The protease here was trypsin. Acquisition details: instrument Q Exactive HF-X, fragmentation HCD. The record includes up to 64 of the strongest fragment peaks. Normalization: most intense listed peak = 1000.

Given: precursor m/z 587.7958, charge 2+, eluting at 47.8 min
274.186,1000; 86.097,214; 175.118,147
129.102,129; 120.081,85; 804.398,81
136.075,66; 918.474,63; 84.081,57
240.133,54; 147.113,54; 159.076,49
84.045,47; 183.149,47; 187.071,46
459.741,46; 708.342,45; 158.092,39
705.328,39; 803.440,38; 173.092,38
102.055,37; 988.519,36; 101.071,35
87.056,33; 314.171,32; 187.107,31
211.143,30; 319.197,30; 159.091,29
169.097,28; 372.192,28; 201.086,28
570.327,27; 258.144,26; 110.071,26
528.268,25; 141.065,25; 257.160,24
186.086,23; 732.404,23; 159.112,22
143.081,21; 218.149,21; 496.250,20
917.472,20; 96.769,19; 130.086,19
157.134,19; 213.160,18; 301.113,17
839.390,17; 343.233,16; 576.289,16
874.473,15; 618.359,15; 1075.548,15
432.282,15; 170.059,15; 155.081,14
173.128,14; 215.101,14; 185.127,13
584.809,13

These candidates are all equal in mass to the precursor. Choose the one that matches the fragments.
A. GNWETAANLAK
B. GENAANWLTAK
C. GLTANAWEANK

Option B, GENAANWLTAK.

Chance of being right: 99%
Explained peaks:
L/I immonium	86.097
y1-H2O	129.102
K-NH3 immonium	84.081
y1	147.113
a2	159.076
E-H2O immonium	84.045
b2	187.071
y7	803.440
E immonium	102.055
y9	988.519
N immonium	87.056
y3	319.197
W immonium	159.091
y6	732.404
y2	218.149
y1-NH3	130.086
b3	301.113
y8	874.473
y5	618.359
y4	432.282